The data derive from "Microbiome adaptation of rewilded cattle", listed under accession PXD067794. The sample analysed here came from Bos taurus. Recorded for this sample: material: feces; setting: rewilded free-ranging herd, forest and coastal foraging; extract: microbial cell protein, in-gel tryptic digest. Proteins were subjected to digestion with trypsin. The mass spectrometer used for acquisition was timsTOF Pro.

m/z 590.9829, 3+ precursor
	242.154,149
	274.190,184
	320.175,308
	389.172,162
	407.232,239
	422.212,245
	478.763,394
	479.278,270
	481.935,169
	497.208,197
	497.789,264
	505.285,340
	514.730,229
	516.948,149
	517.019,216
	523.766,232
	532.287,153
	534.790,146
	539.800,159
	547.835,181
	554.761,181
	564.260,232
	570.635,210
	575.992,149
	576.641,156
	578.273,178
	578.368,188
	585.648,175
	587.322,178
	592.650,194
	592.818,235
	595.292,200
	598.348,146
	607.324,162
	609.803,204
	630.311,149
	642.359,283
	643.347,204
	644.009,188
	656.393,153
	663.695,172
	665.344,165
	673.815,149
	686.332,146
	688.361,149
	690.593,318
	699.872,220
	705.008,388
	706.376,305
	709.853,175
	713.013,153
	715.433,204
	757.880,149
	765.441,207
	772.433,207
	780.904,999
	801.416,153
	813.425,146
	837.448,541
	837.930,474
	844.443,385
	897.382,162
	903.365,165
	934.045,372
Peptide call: PLYNVEVIHDPFSIK
Reliability: 30%
Interpreted peaks: y8^2+ at 478.763, b5 at 587.322, y10^2+ at 592.818, y11^2+ at 642.359, y6-H2O at 688.361, y6 at 706.376, y13^2+ at 780.904, y14^2+ at 837.448